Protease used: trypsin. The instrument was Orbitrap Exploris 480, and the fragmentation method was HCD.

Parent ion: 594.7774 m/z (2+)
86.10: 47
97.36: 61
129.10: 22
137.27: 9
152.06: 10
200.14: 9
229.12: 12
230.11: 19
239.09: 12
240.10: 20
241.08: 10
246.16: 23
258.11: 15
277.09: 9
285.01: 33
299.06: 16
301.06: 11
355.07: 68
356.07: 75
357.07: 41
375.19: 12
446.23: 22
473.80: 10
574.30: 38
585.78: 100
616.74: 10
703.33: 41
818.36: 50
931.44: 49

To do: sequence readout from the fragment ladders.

The precursor ion (m/z 594.7774, charge 2+) has a neutral mass of 1187.540 Da.

Starting from water plus a proton (19.018), the y series reads from the C-terminus:
y2 246.16: +227.14 = a gap that could be A + R, or L/I + N, or Q + V
y3 375.19: +129.03 = E
y4 446.23: +71.04 = A
y5 574.30: +128.07 = Q
y6 703.33: +129.03 = E
y7 818.36: +115.03 = D
y8 931.44: +113.08 = L/I
From the last y ion up to MH+: 257.11 = a gap that could be A + W, or E + Q

These singly charged ions give only part of the sequence: {257.11}LDEQAE{227.14}. L stands for leucine or isoleucine, which have the same mass.

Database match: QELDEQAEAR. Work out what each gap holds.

257.11 = QE (calculated 257.101)
227.14 = AR (calculated 227.138)
Peptide mass: 1187.542 Da (calculated).

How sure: 0.99
Peak assignments: 246.16 -> y2, 375.19 -> y3, 446.23 -> y4, 574.30 -> y5, 703.33 -> y6, 818.36 -> y7, 931.44 -> y8, 258.11 -> b2, 240.10 -> b2-H2O, 241.08 -> b2-NH3, 230.11 -> a2, 585.78 -> parent-H2O^2+, 229.12 -> internal-LD, 86.10 -> imm. L/I